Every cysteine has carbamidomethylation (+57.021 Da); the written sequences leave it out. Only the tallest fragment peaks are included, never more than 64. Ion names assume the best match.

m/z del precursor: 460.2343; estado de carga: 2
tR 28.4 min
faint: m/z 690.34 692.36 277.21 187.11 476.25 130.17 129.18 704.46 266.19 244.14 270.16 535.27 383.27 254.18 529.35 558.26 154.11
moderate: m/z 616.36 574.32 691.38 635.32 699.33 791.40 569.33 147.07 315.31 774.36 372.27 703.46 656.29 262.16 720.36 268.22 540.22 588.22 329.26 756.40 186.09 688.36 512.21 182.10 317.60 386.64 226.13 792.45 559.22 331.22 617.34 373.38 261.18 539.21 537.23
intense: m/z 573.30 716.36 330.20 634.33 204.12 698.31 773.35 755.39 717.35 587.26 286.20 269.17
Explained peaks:
b6: 716.36
y6: 634.33
y2: 204.12
b6-H2O: 698.31
b7: 773.35
b7-H2O: 755.39
b6 isotope: 717.35
b5: 587.26
b2: 286.20
b2-NH3: 269.17
y6 isotope: 635.32
b5-H2O: 569.33
y1: 147.07
b7 isotope: 774.36
b2-H2O: 268.22
b5 isotope: 588.22
b7-H2O isotope: 756.40
y2-H2O: 186.09
a6: 688.36
y5: 537.23
y1-NH3: 130.17
y1-H2O: 129.18
b3: 383.27
Call: ERPGFEGK
Conf.: very high, 99%
Error: -2.0 ppm | Matched intensity: 50% | Bonds covered: 5 of 7 | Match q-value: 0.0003 | Observed mass: 918.454 Da | Order not fixed by the main ion series: E1-R2, G4-F5

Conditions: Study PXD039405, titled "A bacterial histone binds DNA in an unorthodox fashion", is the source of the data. The sample: organism: Bdellovibrio bacteriovorus; material: cells; extract: sucrose gradient top fraction (soluble cytosolic proteins); method: LTQ Orbitrap Velos, CID, 120 min stepped gradient. The protease here was trypsin. Fragmented using CID. Fragments were measured at unit resolution, so match them within 0.5 m/z.